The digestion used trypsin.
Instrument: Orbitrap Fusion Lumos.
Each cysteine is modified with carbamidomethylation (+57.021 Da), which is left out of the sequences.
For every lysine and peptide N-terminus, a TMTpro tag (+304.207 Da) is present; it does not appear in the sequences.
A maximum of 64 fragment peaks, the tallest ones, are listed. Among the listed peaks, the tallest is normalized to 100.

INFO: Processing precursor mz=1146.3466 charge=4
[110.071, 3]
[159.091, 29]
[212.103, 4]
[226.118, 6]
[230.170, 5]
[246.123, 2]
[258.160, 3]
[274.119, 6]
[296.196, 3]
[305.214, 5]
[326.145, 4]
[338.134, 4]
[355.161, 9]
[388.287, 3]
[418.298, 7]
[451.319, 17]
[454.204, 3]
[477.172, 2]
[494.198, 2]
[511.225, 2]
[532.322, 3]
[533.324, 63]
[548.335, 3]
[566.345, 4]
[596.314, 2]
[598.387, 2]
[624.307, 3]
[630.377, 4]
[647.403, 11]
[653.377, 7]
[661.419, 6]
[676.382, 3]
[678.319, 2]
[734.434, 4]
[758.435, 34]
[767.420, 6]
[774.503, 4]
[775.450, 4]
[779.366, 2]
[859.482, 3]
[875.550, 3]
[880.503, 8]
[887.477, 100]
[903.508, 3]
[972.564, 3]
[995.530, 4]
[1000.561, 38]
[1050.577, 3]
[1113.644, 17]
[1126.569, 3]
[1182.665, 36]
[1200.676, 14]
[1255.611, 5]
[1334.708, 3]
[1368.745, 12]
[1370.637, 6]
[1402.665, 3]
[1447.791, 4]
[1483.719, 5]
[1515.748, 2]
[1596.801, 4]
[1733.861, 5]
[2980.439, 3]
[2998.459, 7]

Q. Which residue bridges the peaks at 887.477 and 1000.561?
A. Taking the difference yields 113.084, in agreement with leucine or isoleucine (L/I), residue mass 113.084.

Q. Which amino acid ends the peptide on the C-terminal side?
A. Lysine, symbol K.

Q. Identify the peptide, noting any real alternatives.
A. LDPQELLSWVVPNNQGIAQEEALHLIDEMDLNSDK, 0.99

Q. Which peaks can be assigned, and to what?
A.
887.477	b5
533.324	b2
1000.561	b6
1182.665	b8-H2O
758.435	b4
159.091	Imm-W
1113.644	b7
451.319	y1
1200.676	b8
1368.745	b9-H2O
355.161	int PQE
880.503	y5
2998.459	y24
418.298	b1
653.377	y3
274.119	int SW
767.420	y4
226.118	int PQ
1370.637	y9
1733.861	y12
1255.611	y8
305.214	cleaved tag
1483.719	y10
1596.801	y11
995.530	y6
212.103	int PN
566.345	y2
326.145	int PNN
630.377	b3
2980.439	y24-H2O
296.196	int VVP
859.482	a5
624.307	int PNNQGI
454.204	int PNNQ
548.335	y2-H2O
972.564	a6
1126.569	y7
110.071	Imm-H
511.225	int PNNQG
246.123	int SW-CO

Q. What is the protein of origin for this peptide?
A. Reticulocalbin-2 (Rcn2, Q8BP92), residues 250 to 284.